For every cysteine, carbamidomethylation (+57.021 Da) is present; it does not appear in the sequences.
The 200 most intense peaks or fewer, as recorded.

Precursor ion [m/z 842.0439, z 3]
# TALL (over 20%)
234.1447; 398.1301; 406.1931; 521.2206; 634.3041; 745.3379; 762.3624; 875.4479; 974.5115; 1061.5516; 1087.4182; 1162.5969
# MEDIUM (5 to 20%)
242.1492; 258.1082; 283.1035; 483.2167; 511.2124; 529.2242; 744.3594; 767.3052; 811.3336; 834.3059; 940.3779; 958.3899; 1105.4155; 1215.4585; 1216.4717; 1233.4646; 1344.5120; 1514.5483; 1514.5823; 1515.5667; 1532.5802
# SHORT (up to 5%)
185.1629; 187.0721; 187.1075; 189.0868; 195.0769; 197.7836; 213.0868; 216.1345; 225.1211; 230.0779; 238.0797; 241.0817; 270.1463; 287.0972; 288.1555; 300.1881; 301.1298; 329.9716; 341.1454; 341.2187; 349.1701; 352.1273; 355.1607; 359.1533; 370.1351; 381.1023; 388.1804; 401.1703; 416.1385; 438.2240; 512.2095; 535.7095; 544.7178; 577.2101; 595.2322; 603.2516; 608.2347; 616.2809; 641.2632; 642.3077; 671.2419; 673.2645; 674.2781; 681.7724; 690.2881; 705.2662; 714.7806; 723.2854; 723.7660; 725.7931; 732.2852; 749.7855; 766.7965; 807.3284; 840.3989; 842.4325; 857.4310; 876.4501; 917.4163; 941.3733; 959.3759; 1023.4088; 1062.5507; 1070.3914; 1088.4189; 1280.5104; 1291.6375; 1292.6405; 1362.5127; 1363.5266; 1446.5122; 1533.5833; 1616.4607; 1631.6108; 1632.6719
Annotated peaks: b2 at 187.0721, SV internal at 187.1075, TS internal at 189.0868, y2-H2O at 216.1345, ND internal at 230.0779, y2 at 234.1447, IQ internal at 242.1492, QE internal at 258.1082, TSV-H2O internal at 270.1463, b3-H2O at 283.1035, GND internal at 287.0972, TSV internal at 288.1555, YH internal at 301.1298, QET-H2O internal at 341.1454, VIQ internal at 341.2187, y3 at 349.1701, QET internal at 359.1533, y4-H2O at 388.1804, b4-H2O at 398.1301, y4 at 406.1931, b4 at 416.1385, y8++ at 438.2240, b5-H2O at 511.2124, y5 at 521.2206, b5 at 529.2242, YHEM(+15.99) internal at 577.2101, b10-H2O++ at 608.2347, y6 at 634.3041, b11-NH3++ at 673.2645, b6-H2O at 674.2781, b11++ at 681.7724, b12-H2O++ at 723.2854, b12-NH3++ at 723.7660, b12++ at 732.2852, y7-H2O at 744.3594, y7-NH3 at 745.3379, y7 at 762.3624, b13-H2O++ at 766.7965, b13-NH3++ at 767.3052, b7-H2O at 811.3336, y8-H2O at 857.4310, y8 at 875.4479, y8 M+1 at 876.4501, b8-H2O at 940.3779, b8-H2O M+1 at 941.3733, b8 at 958.3899, y9 at 974.5115, y10 at 1061.5516, y10 M+1 at 1062.5507, b9-H2O at 1087.4182, b9-H2O M+1 at 1088.4189, b9 at 1105.4155, y11 at 1162.5969, b10-H2O at 1215.4585, b10-H2O M+1 at 1216.4717, b10 at 1233.4646, y12 at 1291.6375, y12 M+1 at 1292.6405, b11-H2O at 1344.5120, b11 at 1362.5127, b11 M+1 at 1363.5266, b13-H2O at 1532.5802, b13-H2O M+1 at 1533.5833, b14-NH3 at 1632.6719
Match: EGNDLYHEM(+15.99)QETSVIQLDGDSK [near certain]
Formula: C104H162N28O43S | Monoisotopic mass: 2523.1071 Da | Error: +1.1 ppm | Protein: ATP synthase subunit beta (SMACR_04164, A0A8S8ZKG8) | Species: Sordaria macrospora | Neutral mass: 2523.110 Da | Residues whose order the peaks leave open: E1-G2, N3-D4, Y6-E8, S21-K22

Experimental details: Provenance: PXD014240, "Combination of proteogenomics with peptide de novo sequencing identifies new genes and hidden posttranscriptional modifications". Sample source (organism): Sordaria macrospora. Experimental condition: strain: R19027 (wild type); genotype: wild type; genome: PRJNA391581; material: mycelium; time: 7 days; medium: BMM liquid medium; method: trypsin digestion, pH 8. Protease for the digest: trypsin.